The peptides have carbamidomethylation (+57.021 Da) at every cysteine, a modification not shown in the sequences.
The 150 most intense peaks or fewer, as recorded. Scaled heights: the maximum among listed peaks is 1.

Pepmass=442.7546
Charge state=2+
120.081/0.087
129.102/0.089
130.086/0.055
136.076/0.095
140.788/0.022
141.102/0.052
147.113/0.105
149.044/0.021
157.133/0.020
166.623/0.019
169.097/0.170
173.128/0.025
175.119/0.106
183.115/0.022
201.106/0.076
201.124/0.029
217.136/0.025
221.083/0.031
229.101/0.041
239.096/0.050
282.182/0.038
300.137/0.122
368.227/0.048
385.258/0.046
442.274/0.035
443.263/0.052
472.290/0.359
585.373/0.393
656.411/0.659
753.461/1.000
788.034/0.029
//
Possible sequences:
1. MPAISPLR	very high
Share of listed intensity explained: 81%; Backbone bonds with an ion: 6 of 7; From protein: Protein son of sevenless (LOC113502709, A0A7E5WIJ9); Precursor neutral mass: 883.495 Da; Residues the ladder does not order: P6-L7
Ions assigned:
ion	m/z
y1	175.119
y3	385.258
y4	472.290
y5	585.373
y6	656.411
y7	753.461
b2	229.101
b3	300.137
y3-NH3	368.227
a2	201.106
internal PA-CO	141.102
internal PA	169.097
internal IS-CO	173.128
internal IS-H2O	183.115
internal IS	201.124
internal PAI	282.182

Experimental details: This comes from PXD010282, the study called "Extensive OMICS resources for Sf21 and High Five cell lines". The study's record names Spodoptera frugiperda and Trichoplusia ni. Conditions of this sample: strain: High Five; material: cells; extract: tryptic peptides, high pH reversed-phase prefractionated; method: MaxQuant Andromeda peak list, HCD FTMS. Enzyme: trypsin. Fragment peaks have been charge-reduced to 1+ wherever their charge could be determined.